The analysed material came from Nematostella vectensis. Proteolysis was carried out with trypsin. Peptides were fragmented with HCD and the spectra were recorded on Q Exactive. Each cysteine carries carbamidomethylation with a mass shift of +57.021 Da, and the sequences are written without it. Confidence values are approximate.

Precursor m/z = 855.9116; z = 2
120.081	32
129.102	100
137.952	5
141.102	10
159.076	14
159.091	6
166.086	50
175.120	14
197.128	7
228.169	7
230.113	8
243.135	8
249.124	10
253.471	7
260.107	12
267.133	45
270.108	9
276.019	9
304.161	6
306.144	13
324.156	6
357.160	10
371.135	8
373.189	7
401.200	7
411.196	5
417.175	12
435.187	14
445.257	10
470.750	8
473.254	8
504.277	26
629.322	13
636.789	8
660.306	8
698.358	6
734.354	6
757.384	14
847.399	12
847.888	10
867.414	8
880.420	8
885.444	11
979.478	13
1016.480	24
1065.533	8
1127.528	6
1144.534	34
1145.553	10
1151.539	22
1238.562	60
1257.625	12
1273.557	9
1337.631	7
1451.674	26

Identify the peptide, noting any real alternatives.
KMNVSGDVNFDELSR
Confidence: 99%

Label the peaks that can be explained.
y11	1238.56
immonium F	120.08
y4	504.28
y13	1451.67
y10	1151.54
y1	175.12
y8	979.48
precursor-NH3^2+	847.40
a4	445.26
b3-NH3	357.16
b4	473.25
y7	880.42
y12-H2O^2+	660.31
y12	1337.63

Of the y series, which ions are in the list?
y1, y4, y7, y8, y10, y11, y12 and y13.

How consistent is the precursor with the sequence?
Taking 855.9094 as the calculated m/z, the error equals +2.5 ppm.